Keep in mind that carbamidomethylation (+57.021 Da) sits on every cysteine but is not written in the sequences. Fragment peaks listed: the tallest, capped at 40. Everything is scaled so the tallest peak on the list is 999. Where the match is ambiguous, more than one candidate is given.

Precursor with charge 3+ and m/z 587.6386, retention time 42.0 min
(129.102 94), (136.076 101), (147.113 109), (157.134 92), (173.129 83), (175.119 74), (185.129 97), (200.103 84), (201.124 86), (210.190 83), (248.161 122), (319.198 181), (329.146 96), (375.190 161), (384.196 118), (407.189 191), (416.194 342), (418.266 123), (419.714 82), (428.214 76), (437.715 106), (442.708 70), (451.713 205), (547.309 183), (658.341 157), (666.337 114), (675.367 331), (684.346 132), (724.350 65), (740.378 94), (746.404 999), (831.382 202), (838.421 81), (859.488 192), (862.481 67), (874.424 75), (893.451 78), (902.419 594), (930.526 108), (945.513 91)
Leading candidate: AGLHGFTM(ox)ALAQEVATK
Certainty: secure
Calculated mass: 1759.8927 Da
Precursor error: +0.7 ppm
Bond coverage: 10 of 16
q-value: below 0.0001
Taxon: Cupriavidus necator
Stretches of unproven order: A1-T7
Marked peaks: y1-H2O 129.102; y1 147.113; AL-CO internal 157.134; AL internal 185.129; AQ internal 200.103; y4-NH3++ 201.124; y2 248.161; y3 319.198; AQE internal 329.146; b8-H2O++ 407.189; b8++ 416.194; y4 418.266; AQEV internal 428.214; b9-H2O++ 442.708; b9++ 451.713; y5 547.309; y6-NH3 658.341; b7-H2O 666.337; y6 675.367; b7 684.346; y7 746.404; b8 831.382; b9-CH4SO 838.421; y8 859.488; a9 874.424; b9 902.419; y9 930.526

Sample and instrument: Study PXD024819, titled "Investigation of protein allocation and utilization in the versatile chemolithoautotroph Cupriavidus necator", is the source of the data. Biological source: Cupriavidus necator H16. The enzyme used for digestion was trypsin. Mass spectrometer: Q Exactive HF. Fragmentation method: HCD.